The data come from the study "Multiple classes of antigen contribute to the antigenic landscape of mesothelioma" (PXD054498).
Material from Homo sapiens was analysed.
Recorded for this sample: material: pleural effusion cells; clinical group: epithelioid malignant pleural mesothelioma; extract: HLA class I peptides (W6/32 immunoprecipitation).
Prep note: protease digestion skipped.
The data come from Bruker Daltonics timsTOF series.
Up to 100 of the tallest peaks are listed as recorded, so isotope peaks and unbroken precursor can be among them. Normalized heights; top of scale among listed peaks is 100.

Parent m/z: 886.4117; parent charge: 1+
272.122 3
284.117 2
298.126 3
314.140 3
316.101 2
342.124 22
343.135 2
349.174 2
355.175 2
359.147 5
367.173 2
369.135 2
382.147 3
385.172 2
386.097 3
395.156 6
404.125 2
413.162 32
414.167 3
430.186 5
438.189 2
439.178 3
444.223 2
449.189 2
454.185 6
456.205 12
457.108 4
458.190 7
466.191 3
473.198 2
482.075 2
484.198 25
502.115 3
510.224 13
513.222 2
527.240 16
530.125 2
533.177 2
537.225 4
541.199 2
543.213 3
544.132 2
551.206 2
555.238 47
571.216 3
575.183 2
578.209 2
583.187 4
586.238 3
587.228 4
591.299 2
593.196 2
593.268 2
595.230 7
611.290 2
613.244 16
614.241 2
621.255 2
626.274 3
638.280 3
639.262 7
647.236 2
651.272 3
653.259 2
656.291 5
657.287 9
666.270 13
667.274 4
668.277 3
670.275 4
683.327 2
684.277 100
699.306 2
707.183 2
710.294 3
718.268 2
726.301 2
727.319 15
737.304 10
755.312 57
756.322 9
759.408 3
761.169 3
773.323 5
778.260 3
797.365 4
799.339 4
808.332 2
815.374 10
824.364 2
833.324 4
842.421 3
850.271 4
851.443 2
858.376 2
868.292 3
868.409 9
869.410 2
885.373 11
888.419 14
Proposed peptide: APDEAAEAL, probability 0.99
PTMs: none
Theoretical neutral mass: 885.4080 Da
Backbone bonds with an ion: 7 of 8
Protein match: EF-hand domain-containing protein D2 (EFHD2, Q96C19)
Protein positions: 40-48
Precursor neutral mass: 885.404 Da
Peaks accounted for: 272.122: internal EAA; 284.117: b3; 342.124: internal PDE; 385.172: a4; 395.156: b4-H2O; 413.162: b4; 414.167: b4 isotope; 456.205: a5; 466.191: b5-H2O; 484.198: b5; 527.240: a6; 537.225: b6-H2O; 555.238: b6; 613.244: internal PDEAAE; 614.241: internal PDEAAE isotope; 666.270: b7-H2O; 667.274: b7-H2O isotope; 668.277: b7-H2O 2nd isotope; 684.277: b7; 727.319: a8; 737.304: b8-H2O; 755.312: b8; 756.322: b8 isotope; 797.365: y8-H2O; 815.374: y8